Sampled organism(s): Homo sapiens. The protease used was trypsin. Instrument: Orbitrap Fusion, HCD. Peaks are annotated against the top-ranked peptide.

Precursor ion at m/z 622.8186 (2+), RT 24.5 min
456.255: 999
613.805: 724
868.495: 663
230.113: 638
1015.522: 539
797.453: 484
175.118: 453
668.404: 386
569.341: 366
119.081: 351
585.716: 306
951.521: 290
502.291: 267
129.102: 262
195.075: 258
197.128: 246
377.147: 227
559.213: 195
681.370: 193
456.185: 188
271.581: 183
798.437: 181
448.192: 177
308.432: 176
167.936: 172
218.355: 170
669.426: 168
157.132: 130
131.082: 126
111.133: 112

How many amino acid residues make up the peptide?
11 amino acid residues.

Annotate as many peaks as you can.
y1+ +R at 175.118 | y4+ +PSP at 456.255 | y5+ +L at 569.341 | y6+ +V at 668.404 | y7+ +E at 797.453 | y8+ +A at 868.495 | y9+ +M[Oxidation] at 1015.522 | b2+ +TQ at 230.113 | b3+ +M[Oxidation] at 377.147 | b4+ +A at 448.192 | y9-CH4SO+ at 951.521 | b5-H2O+ at 559.213 | parent-H2O++ at 613.805

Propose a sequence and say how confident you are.
1) TQM[Oxidation]AEVLPSPR [0.99]

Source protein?
DNA topoisomerase 2-alpha (TOP2A, P11388), residues 1205 to 1215.

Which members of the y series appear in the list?
y1, y4, y5, y6, y7, y8 and y9.